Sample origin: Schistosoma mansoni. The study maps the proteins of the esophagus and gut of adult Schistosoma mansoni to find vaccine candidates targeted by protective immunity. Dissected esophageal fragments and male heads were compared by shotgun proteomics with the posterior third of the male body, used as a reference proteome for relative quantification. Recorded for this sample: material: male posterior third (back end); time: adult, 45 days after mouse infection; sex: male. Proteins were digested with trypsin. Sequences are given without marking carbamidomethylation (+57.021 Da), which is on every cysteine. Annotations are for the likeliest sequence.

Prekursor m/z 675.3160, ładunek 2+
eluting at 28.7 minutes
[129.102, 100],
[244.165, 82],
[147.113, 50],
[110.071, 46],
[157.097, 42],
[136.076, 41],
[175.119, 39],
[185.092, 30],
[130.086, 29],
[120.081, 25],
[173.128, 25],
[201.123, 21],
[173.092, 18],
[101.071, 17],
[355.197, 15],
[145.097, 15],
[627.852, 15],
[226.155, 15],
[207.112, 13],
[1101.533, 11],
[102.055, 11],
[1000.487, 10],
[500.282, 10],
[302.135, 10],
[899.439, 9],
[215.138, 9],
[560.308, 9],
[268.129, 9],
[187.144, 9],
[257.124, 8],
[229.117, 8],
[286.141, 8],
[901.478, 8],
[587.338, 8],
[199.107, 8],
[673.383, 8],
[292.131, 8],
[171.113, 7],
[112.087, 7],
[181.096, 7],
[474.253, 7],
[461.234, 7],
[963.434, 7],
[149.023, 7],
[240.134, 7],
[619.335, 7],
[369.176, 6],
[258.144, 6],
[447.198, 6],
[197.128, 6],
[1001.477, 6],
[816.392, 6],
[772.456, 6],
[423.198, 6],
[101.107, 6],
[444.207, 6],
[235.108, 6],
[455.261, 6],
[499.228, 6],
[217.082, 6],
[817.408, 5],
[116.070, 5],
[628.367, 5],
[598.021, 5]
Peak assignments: y(1)-H2O 129.102, y(2) 244.165, y(1) 147.113, a(2) 157.097, b(2) 185.092, y(1)-NH3 130.086, y(3)-H2O 355.197, y(2)-H2O 226.155, y(10)-CH4SO 1101.533, imm(E) 102.055, y(9)-CH4SO 1000.487, y(8)-CH4SO 899.439, b(3)-H2O 268.129, b(3) 286.141, y(5) 587.338, y(4) 474.253, y(8) 963.434, b(4)-H2O 369.176, a(3) 258.144, imm(K) 101.107, internal-NDLT 444.207
Assignment: SPTTM[Oxidation]NDLTEPK, probability 99%
Formula: C55H92N14O23S
Monoisotopic mass: 1348.6180 Da
Mass error: -0.4 ppm
Explained intensity: 48%
Cleavages seen: 7 of 11